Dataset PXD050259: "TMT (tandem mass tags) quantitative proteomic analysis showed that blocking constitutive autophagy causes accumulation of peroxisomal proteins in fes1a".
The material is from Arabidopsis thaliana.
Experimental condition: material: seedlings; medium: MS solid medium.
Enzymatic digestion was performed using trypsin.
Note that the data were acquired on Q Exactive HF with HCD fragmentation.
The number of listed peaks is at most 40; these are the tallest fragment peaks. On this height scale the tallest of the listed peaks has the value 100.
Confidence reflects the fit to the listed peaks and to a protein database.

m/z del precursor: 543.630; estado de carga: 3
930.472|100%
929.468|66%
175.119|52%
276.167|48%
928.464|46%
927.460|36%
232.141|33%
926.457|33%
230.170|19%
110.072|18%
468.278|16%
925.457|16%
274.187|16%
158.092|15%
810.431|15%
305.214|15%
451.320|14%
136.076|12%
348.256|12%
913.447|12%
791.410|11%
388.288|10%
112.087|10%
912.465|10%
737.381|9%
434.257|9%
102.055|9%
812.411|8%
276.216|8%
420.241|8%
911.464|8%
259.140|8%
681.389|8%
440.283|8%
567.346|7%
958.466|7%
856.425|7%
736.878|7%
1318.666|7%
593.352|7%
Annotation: 175.119: y1 +R | 232.141: y2 +G | 420.241: b1 +[+304.2071]-D | 158.092: y1-NH3 | 112.087: imm(R-NH3) | 305.214: tag ion
Candidate: [+304.2071]-DVDTDK[+304.2071]DGR
Confidence: 0.90
Runners-up: none found
Modified residues: a TMTpro tag on the N-terminus and a TMTpro tag on K6 | Molecular formula: C55[13C]14H115N15[15N]4O25 | Calculated monoisotopic mass: 1627.8663 Da | Bond coverage: 3 of 8 | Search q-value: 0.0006 | Neutral mass: 1627.868 Da